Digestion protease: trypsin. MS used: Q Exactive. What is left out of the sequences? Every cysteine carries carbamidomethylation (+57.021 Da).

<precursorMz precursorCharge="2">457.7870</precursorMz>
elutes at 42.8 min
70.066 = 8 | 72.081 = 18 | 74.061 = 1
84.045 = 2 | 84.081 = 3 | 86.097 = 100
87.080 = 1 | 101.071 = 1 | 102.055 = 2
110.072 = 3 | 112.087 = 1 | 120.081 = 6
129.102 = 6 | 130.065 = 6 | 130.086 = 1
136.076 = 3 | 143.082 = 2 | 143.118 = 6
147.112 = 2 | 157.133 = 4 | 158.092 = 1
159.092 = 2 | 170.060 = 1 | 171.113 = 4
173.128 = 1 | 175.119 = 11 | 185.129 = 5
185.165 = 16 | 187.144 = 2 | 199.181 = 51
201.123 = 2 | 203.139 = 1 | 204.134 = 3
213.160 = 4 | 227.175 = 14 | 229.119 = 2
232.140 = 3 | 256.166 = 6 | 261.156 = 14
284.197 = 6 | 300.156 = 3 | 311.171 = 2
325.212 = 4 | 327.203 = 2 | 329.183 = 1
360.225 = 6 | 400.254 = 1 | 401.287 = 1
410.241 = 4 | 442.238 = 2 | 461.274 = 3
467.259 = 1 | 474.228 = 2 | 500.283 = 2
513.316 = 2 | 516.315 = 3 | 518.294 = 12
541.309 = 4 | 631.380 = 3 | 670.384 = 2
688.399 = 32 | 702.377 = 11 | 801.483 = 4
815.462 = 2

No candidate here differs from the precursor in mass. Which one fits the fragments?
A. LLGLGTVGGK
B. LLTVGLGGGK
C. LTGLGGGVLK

Which one? A, LLGLGTVGGK. b and y ion matches: 11 for A, 6 for B and 2 for C.

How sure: very strong
Peak assignments: 86.10 [immonium L/I], 199.18 [a2+], 688.40 [y8+], 72.08 [immonium V], 261.16 [y3+], 227.18 [b2+], 518.29 [y6+], 284.20 [b3+], 129.10 [y1-H2O+], 360.23 [y4+], 143.12 [int. LG-CO], 171.11 [int. LG], 801.48 [y9+], 84.08 [immonium K-NH3], 631.38 [y7+], 461.27 [y5+], 204.13 [y2+], 670.38 [y8-H2O+], 147.11 [y1+], 201.12 [int. TV], 500.28 [y6-H2O+], 329.18 [int. GLGT], 173.13 [int. TV-CO], 74.06 [immonium T], 130.09 [y1-NH3+]